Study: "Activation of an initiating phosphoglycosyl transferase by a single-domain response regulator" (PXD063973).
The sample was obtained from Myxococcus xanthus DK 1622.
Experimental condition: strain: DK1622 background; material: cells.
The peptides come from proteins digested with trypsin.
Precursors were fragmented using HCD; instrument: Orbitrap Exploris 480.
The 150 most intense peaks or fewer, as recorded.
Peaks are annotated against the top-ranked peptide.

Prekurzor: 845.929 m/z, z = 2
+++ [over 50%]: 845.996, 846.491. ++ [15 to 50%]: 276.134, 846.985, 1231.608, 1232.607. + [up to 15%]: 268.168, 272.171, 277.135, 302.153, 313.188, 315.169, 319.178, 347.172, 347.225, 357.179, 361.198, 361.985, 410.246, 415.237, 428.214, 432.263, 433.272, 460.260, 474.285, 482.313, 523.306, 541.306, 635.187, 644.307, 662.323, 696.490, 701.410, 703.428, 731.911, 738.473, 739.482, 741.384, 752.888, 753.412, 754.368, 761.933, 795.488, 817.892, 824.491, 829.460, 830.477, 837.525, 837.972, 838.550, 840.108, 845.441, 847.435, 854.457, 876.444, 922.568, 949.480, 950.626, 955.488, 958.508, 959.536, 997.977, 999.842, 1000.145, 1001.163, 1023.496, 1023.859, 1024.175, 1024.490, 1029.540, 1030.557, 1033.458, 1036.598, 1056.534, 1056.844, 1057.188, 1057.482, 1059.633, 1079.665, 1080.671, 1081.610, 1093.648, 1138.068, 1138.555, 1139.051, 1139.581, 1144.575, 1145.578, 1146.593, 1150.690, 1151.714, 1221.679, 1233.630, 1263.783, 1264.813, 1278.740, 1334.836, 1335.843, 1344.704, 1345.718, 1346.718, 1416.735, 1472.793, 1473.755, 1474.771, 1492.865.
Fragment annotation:
276.13	b3
277.14	b3 iso1
319.18	a4
347.17	b4
361.20	y2
432.26	a5
460.26	b5
474.29	y3
644.31	b7-H2O
662.32	b7
701.41	y5
829.46	y6
958.51	y7
1029.54	y8
1144.58	y9
1145.58	y9 iso1
1231.61	y10
1232.61	y10 iso1
1344.70	y11
1345.72	y11 iso1
1346.72	y11 iso2
Likeliest peptide: AFGALSDAEQNLLWR (0.99)
Mods: none
Monoisotopic mass: 1689.8475 Da
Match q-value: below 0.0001
From protein: DnaJ domain/tetratricopeptide repeat domain protein (MXAN_1145, Q1DD68)
Neutral mass: 1689.843 Da